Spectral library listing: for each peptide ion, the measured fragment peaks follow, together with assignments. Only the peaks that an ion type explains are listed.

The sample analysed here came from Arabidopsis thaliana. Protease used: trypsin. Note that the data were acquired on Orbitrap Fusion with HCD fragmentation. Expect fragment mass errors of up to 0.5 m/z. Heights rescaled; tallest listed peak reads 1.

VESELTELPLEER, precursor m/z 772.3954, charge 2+
201.0 ... 0.43 a_2
229.1 ... 0.41 b_2
304.2 ... 0.15 y_2
316.2 ... 0.13 b_3
427.2 ... 0.12 b_4-H2O
433.1 ... 0.10 y_3
445.2 ... 0.19 b_4
530.3 ... 0.10 a_5
540.2 ... 0.09 b_5-H2O
558.2 ... 0.07 b_5
626.4 ... 0.16 y_5-NH3
643.4 ... 1.00 y_5
644.3 ... 0.30 y_5+i
739.4 ... 0.08 y_6-NH3
756.4 ... 0.51 y_6
757.5 ... 0.29 y_6+i
763.3 ... 0.07 precursor-H2O²⁺
885.5 ... 0.49 y_7
886.5 ... 0.27 y_7+i
986.5 ... 0.83 y_8
987.5 ... 0.49 y_8+i
1099.6 ... 0.36 y_9
1100.8 ... 0.24 y_9+i
1228.6 ... 0.16 y_10
1229.6 ... 0.12 y_10+i
1315.7 ... 0.47 y_11
1316.7 ... 0.31 y_11+i
Estimated probability: 99%

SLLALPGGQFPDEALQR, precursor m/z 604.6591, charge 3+
201.0 ... 0.49 b_2
314.1 ... 0.48 b_3
616.5 ... 0.35 y_5
657.7 ... 0.25 y_12²⁺
699.2 ... 0.19 b_14²⁺
731.4 ... 0.32 y_6
828.4 ... 1.00 y_7
837.4 ... 0.13 b_9
1103.5 ... 0.14 y_9
1160.7 ... 0.14 y_10
Estimated probability: 99%

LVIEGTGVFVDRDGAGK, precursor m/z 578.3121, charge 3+
204.1 ... 0.16 y_2
213.1 ... 0.52 b_2
332.2 ... 0.15 y_4
482.9 ... 0.20 y_9²⁺
560.9 ... 0.09 y_11²⁺
603.3 ... 0.20 y_6
611.3 ... 0.08 y_12²⁺
631.1 ... 0.10 y_13-H2O²⁺
639.8 ... 0.54 y_13²⁺
695.4 ... 0.21 y_14-H2O²⁺
704.3 ... 0.36 y_14²⁺
718.3 ... 0.15 y_7
719.4 ... 0.07 y_7+i
761.1 ... 1.00 y_15²⁺
810.4 ... 0.07 y_16²⁺
817.5 ... 0.24 y_8
818.5 ... 0.14 y_8+i
946.5 ... 0.08 y_9-H2O
964.5 ... 0.57 y_9
965.4 ... 0.34 y_9+i
1063.5 ... 0.08 y_10
1064.5 ... 0.06 y_10+i
1120.6 ... 0.19 y_11
1121.6 ... 0.13 y_11+i
1278.7 ... 0.13 y_13
Estimated probability: 99%

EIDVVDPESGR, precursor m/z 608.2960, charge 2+
215.1 ... 0.46 a_2
225.1 ... 0.12 b_2-H2O
243.1 ... 0.08 b_2
273.2 ... 0.04 y_5²⁺
319.2 ... 0.06 y_3
340.2 ... 0.23 b_3-H2O
358.2 ... 0.14 b_3
359.1 ... 0.03 b_3+i
439.2 ... 0.07 b_4-H2O
440.2 ... 0.03 b_4-H2O+i
457.3 ... 0.06 b_4
458.3 ... 0.02 b_4+i
545.3 ... 1.00 y_5
660.3 ... 0.31 y_6
759.4 ... 0.41 y_7
760.4 ... 0.16 y_7+i
858.5 ... 0.14 y_8
859.4 ... 0.05 y_8+i
973.5 ... 0.37 y_9
974.4 ... 0.17 y_9+i
Estimated probability: 99%